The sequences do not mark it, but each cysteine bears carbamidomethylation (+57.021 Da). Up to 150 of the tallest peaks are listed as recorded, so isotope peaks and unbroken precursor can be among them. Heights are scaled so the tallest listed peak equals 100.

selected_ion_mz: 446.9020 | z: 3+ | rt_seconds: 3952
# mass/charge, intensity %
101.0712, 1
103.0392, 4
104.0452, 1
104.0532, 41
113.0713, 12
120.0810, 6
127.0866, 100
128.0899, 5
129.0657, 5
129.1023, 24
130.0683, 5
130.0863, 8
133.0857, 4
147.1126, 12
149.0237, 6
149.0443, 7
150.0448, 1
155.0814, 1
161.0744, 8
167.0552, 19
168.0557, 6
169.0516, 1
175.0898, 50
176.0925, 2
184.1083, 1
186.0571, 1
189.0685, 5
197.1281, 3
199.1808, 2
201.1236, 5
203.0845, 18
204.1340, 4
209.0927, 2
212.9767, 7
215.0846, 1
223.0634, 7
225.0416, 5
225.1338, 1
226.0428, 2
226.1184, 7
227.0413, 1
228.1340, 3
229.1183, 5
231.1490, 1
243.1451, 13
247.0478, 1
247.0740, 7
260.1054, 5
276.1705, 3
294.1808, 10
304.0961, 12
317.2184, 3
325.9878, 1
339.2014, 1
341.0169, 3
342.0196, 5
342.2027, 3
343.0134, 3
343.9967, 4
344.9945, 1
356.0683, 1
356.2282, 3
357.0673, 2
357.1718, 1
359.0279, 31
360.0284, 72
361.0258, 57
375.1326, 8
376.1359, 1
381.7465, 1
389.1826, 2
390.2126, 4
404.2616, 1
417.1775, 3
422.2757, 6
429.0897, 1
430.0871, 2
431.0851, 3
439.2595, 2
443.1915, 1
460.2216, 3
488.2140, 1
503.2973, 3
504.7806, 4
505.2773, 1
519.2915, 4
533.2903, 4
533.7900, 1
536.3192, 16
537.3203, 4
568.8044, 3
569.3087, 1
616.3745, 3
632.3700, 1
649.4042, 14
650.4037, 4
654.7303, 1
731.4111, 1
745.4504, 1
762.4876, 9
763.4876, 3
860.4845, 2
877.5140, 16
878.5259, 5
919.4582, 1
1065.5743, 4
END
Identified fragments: [(175.0898, "a2"), (104.0532, "imm M"), (129.1023, "y1-18"), (203.0845, "b2"), (536.3192, "y4"), (877.5140, "y7"), (649.4042, "y5"), (147.1126, "y1"), (304.0961, "internal-GMD"), (294.1808, "y2"), (762.4876, "y6"), (130.0863, "y1-17"), (375.1326, "internal-AGMD"), (120.0810, "imm F"), (422.2757, "y3"), (260.1054, "internal-MAG"), (390.2126, "internal-NKF"), (504.7806, "y8^2"), (537.3203, "y4 isotope"), (519.2915, "y4-17"), (1065.5743, "y9"), (650.4037, "y5 isotope"), (533.2903, "y9^2"), (763.4876, "y6 isotope"), (503.2973, "internal-INKF"), (356.2282, "internal-INK"), (276.1705, "y2-18"), (417.1775, "internal-GMDL"), (342.2027, "internal-DLI"), (568.8044, "y10^2"), (439.2595, "y7^2"), (176.0925, "a2 isotope"), (860.4845, "y7-17"), (632.3700, "y5-17"), (533.7900, "y9^2 isotope"), (569.3087, "y10^2 isotope"), (376.1359, "internal-AGMD isotope"), (505.2773, "y8^2 isotope"), (381.7465, "y6^2")]
Match: AMAGMDLINKFK, 0.99
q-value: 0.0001
Taxon: Dreissena polymorpha
Measured neutral mass: 1337.684 Da
Order not shown by the fragments: A1-M2

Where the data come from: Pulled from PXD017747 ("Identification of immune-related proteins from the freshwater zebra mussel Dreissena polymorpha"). The sample was obtained from Dreissena polymorpha. The protease used was trypsin. Analysis was carried out on Q Exactive HF.